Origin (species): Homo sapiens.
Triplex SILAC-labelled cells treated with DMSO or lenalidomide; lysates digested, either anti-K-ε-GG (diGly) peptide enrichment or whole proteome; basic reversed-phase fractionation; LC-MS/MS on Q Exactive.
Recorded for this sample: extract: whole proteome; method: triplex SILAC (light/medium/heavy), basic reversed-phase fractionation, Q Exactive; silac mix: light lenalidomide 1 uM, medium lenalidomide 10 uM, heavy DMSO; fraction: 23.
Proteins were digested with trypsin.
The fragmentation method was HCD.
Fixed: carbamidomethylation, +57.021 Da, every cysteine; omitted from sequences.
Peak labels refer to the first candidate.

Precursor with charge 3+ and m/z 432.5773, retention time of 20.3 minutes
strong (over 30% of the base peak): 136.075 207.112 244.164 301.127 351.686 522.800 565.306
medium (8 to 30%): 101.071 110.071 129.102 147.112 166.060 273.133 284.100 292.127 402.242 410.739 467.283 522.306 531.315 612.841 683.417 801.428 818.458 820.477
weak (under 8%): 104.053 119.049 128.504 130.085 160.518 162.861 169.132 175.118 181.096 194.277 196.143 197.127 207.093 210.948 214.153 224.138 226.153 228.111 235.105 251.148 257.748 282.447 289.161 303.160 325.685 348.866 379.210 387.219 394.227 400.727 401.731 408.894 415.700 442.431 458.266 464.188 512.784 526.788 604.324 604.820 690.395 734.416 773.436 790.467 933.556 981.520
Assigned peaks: 101.071 (imm Q) | 110.071 (imm H) | 129.102 (y1-H2O) | 130.085 (y1-NH3) | 136.075 (imm Y) | 147.112 (y1) | 169.132 (PV-CO internal) | 197.127 (PV internal) | 207.112 (a2) | 226.153 (y2-H2O) | 235.105 (b2) | 244.164 (y2) | 251.148 (LH internal) | 292.127 (YQ internal) | 379.210 (QLH internal) | 401.731 (y7-H2O(2+)) | 410.739 (y7(2+)) | 467.283 (y8(2+)) | 522.306 (y9-H2O(2+)) | 522.800 (y9-NH3(2+)) | 526.788 (b9(2+)) | 531.315 (y9(2+)) | 604.324 (y10-NH3(2+)) | 604.820 (y10-NH3(2+) iso1) | 612.841 (y10(2+)) | 683.417 (y6) | 820.477 (y7) | 933.556 (y8)
Top candidate: AYQLHSRPVPK
Conf.: secure, 99%
Mods: none
Molecular formula: C59H94N18O15
Monoisotopic mass: 1294.7146 Da
Bond coverage: 7 of 10
Protein match: Kinesin-like protein KIF15 (KIF15, Q9NS87)
Species: Homo sapiens